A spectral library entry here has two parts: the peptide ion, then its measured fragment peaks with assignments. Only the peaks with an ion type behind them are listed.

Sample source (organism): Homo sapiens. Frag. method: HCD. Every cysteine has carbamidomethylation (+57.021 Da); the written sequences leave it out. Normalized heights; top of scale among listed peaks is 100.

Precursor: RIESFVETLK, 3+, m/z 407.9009
120.082	91	imm F
129.103	11	y1-H2O
130.087	3	y1-NH3
147.113	18	y1
200.122	2	b3²⁺
201.124	3	internal-VE-CO
215.140	56	internal-TL
229.120	4	internal-VE
243.135	100	internal-IE
260.198	10	y2
270.193	11	b2
286.176	3	y5-H2O²⁺
295.183	16	y5²⁺
330.166	4	internal-IES
334.176	3	internal-SFV
361.246	25	y3
368.720	2	y6²⁺
399.235	24	b3
458.273	7	a4
468.258	27	b4-H2O
472.278	24	y4-H2O
486.269	77	b4
490.289	86	y4
571.348	7	y5-H2O
589.357	80	y5
605.343	16	a5
615.328	13	b5-H2O
633.338	98	b5
732.409	7	b6
736.426	9	y6
823.462	3	y7
Estimated confidence: 99%

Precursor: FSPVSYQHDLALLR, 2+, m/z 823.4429
120.081	32	imm F
136.076	23	imm Y
157.133	7	internal-LA-CO
169.134	25	internal-PV-CO
175.119	26	y1
185.091	4	internal-SP
185.129	19	internal-LA
197.129	8	internal-PV
207.113	6	a2
235.107	4	b2
266.152	4	internal-SPV-H2O
284.161	12	internal-SPV
288.203	8	y2
585.409	22	y5
700.436	27	y6
706.390	100	y12²⁺
749.901	11	y13²⁺
750.397	11	y13²⁺ M+1
814.435	8	precursor-H2O²⁺
814.926	11	precursor-NH3²⁺
837.495	37	y7
965.557	31	y8
1215.650	37	y10
Estimated confidence: 99%

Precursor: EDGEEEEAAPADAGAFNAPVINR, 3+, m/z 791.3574
120.081	20	imm F
141.102	3	internal-AP-CO
169.097	5	internal-AP
169.133	3	internal-PV-CO
175.119	6	y1
187.071	8	internal-GE
197.128	4	internal-PV
241.081	5	internal-EE-H2O
244.092	4	internal-DAG
259.092	7	internal-EE
262.118	10	internal-FN
284.123	41	internal-PAD
289.161	10	y2
299.686	11	y5²⁺
302.098	3	b3
316.111	4	internal-GEE
330.128	3	internal-EEA
333.155	5	internal-AFN
355.160	18	internal-APAD
370.122	3	internal-EEE-H2O
388.133	5	internal-EEE
402.245	12	y3
412.182	13	internal-PADAG
413.128	6	b4-H2O
431.140	5	b4
483.219	10	internal-PADAGA
501.313	7	y4
542.171	6	b5-H2O
560.181	4	b5
581.341	5	y5-NH3
598.366	100	y5
669.402	36	y6
671.213	5	b6-H2O
689.224	5	b6
706.865	11	y14²⁺
766.420	7	y7-NH3
783.445	60	y7
800.254	5	b7-H2O
818.266	6	b7
871.294	6	b8-H2O
889.303	12	b8
913.488	9	y8-NH3
930.513	40	y8
942.330	13	b9-H2O
960.340	36	b9
1001.552	9	y9
1041.546	5	y10-NH3
1058.574	20	y10
1243.450	4	b12
1371.517	3	b14
1412.730	3	y14
1442.557	4	b15
Estimated confidence: 99%

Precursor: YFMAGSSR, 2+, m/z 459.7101
104.053	9	imm M
112.087	3	imm R-NH3
120.081	51	imm F
136.076	100	imm Y
158.093	4	y1-NH3
175.090	3	internal-MA-CO
175.119	18	y1
203.085	3	internal-MA
245.123	5	y2-NH3
260.106	2	internal-MAG
262.152	2	y2
283.144	69	a2
311.139	20	b2
332.156	3	y3-NH3
349.184	2	y3
389.178	4	y4-NH3
406.205	21	y4
477.241	44	y5
590.271	4	y6-H2O
591.256	4	y6-NH3
608.282	84	y6
755.349	19	y7
Estimated confidence: 99%